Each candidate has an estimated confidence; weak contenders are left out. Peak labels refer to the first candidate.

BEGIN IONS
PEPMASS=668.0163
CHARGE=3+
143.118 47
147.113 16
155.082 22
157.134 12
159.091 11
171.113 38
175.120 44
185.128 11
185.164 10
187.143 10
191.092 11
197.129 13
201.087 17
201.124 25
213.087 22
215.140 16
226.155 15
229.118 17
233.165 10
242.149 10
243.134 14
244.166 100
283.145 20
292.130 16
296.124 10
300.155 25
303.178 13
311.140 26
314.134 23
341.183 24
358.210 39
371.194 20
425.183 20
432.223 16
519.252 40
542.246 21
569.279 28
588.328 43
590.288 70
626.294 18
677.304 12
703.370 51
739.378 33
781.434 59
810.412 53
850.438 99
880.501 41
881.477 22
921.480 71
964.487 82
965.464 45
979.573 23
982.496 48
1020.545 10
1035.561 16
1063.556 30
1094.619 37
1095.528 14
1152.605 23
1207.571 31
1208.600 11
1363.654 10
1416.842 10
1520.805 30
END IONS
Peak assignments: [(175.120, "y1 +R"), (303.178, "y3 +GA"), (432.223, "y4 +E"), (519.252, "y5 +S"), (590.288, "y6 +A"), (703.370, "y7 +L"), (850.438, "y8 +F"), (921.480, "y9 +A"), (1020.545, "y10 +V"), (626.294, "b6"), (739.378, "b7 +I"), (810.412, "b8 +A"), (982.496, "b10 +AT"), (1152.605, "b12 +VA"), (964.487, "b10-H2O"), (965.464, "b10-NH3"), (1063.556, "b11-H2O"), (143.118, "internal VA-CO"), (157.134, "internal IA-CO"), (171.113, "internal VA"), (185.128, "internal IA"), (201.124, "internal TV"), (229.118, "internal DI"), (300.155, "internal DIA"), (371.194, "internal DIAA")]
Best candidate: AGRPEDIAATVAFLASEGAR, confident
Modifications: none
Calculated monoisotopic mass: 2001.0280 Da
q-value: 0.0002
Protein: 3-oxoacyl-[acyl-carrier-protein] reductase FabG (fabG11, A0ABY3ZAR4)
Residues: 206-225
Taxon: Streptomyces rimosus
Measured neutral mass: 2001.027 Da
Stretches of unproven order: A1-D6, A9-T10, G18-A19

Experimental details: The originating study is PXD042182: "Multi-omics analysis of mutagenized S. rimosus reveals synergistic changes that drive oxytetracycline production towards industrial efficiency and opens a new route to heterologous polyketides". The sample is from Streptomyces rimosus subsp. rimosus. The sample: material: cells. Proteins were digested with trypsin. Mass spectrometer: Q Exactive HF. The software merged each recognised isotope cluster into one peak at charge 1.